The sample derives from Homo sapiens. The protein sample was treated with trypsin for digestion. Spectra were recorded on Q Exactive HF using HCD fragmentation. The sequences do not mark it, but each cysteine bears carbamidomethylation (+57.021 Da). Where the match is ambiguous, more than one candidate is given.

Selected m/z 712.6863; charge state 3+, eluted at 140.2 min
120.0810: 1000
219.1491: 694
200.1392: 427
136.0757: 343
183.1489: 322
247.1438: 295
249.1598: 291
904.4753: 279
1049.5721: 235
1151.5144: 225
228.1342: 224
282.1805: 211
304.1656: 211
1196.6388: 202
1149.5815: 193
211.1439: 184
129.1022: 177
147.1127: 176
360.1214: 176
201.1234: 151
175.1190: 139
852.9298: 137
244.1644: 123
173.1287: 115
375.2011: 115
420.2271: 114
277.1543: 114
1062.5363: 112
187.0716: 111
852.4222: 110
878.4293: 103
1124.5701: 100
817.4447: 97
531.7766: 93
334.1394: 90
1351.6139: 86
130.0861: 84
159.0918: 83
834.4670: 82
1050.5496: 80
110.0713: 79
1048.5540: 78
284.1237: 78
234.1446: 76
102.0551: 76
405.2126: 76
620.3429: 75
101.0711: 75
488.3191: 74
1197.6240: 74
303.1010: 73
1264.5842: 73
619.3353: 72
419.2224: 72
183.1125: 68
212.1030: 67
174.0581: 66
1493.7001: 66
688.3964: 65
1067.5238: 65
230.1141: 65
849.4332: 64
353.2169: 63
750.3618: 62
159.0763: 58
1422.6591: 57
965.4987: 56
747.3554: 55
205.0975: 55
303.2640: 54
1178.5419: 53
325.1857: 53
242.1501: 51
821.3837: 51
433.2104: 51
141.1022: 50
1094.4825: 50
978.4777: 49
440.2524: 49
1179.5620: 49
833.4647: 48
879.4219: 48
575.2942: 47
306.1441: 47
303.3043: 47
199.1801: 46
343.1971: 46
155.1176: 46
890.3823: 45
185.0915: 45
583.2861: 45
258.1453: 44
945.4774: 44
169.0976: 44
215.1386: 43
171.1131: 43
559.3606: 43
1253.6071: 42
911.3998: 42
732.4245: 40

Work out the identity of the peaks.
147.11 → y1
234.14 → y2
420.23 → y3
583.29 → y4
821.38 → y6
878.43 → y7
1094.48 → y9
1151.51 → y10
1264.58 → y11
1351.61 → y12
1422.66 → y13
1493.70 → y14
747.36 → y14²⁺
852.42 → y16²⁺
247.14 → b2
304.17 → b3
433.21 → b4
129.10 → y1-H2O
130.09 → y1-NH3
219.15 → a2
405.21 → a4
212.10 → AAS-H2O internal
230.11 → AAS internal
258.15 → SLG internal
282.18 → PIA internal
284.12 → GEP internal
334.14 → FGE internal
343.20 → IAAS internal
353.22 → PIAA internal
440.25 → PIAAS internal
102.06 → E immonium
110.07 → H immonium
120.08 → F immonium
136.08 → Y immonium
159.09 → W immonium
852.93 → y16²⁺ iso1

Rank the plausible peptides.
VFGEPIAASLGTDGTHYWSK
Estimated confidence: 99%
Could also be: none in contention

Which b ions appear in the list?
b2, b3 and b4.